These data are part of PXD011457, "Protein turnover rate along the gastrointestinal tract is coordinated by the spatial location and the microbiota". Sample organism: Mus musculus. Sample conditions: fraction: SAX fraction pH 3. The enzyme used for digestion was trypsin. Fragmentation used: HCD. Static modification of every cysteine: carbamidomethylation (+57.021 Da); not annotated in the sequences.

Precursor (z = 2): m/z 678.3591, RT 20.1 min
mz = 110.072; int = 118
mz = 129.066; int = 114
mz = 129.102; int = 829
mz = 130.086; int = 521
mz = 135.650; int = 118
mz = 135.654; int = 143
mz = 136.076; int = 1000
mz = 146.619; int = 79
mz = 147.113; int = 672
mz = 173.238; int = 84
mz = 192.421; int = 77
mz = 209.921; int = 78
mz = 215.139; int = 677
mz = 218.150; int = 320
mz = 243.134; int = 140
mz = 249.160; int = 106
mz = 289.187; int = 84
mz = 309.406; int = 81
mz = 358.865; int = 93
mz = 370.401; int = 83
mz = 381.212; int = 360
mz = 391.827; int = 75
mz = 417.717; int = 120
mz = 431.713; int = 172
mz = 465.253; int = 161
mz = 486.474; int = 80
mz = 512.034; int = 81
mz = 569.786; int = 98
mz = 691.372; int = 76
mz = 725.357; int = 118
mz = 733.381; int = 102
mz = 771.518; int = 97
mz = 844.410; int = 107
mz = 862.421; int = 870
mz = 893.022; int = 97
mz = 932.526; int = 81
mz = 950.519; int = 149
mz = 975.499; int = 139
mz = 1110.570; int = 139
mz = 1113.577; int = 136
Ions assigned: 110.072: immonium H; 129.102: y1-H2O; 130.086: y1-NH3; 136.076: immonium Y; 147.113: y1; 215.139: a2; 218.150: y2; 243.134: b2; 381.212: y3; 431.713: b6 2+; 569.786: b8 2+; 725.357: b5; 844.410: b6-H2O; 862.421: b6; 950.519: y7; 975.499: b7; 1113.577: y8
Peptide: ELYYRHIYAK [0.99]
Modifications: none
Mass error: +0.2 ppm
Intensity explained: 74%
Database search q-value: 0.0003
Neutral mass: 1354.704 Da
Order taken from the database: E1-L2, Y4-R5